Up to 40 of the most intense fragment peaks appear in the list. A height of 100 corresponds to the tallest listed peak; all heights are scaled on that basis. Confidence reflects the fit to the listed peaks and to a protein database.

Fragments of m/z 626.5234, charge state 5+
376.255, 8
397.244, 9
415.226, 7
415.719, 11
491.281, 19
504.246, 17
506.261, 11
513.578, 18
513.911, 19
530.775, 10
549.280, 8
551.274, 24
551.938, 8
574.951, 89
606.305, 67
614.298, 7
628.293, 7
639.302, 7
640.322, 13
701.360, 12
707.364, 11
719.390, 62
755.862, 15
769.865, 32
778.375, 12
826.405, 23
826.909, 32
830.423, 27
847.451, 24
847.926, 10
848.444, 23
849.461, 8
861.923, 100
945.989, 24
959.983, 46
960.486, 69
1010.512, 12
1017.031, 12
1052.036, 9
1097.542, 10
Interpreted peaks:
376.255	y3 +KTK
491.281	y4 +D
606.305	y5 +D
719.390	y6 +I
847.451	y7 +Q
1010.512	y8 +Y
1097.542	y9 +S
549.280	y9^2+
769.865	b12^2+
513.578	b12^3+
826.405	b13^2+ +I
551.274	b13^3+
861.923	b14^2+ +A
574.951	b14^3+
959.983	b16^2+ +PV
640.322	b16^3+
830.423	y7-NH3
415.226	y7-H2O^2+
415.719	y7-NH3^2+
397.244	PVIS internal
513.911	b12^3+ iso1
826.909	b13^2+ iso1
960.486	b16^2+ iso1
Shortlist:
#1 SHRPFEHNDRYVIAPVISYQIDDKTK, 0.90
Mods: none
Elemental formula: C140H214N40O42
Theoretical neutral mass: 3127.5839 Da
Error: -1.1 ppm
Share of listed intensity explained: 78%
Cleavages seen: 11 of 25
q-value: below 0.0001
Order taken from the database: S1-V12, P15-V16, K24-K26

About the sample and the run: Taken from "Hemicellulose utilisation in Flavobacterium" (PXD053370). Species: Flavobacterium sp. F52. The sample: strain: DSM2064 (UW101); material: whole cells; medium: minimal A medium with glucose. Digestion enzyme: trypsin. The measurements were made on Orbitrap Fusion.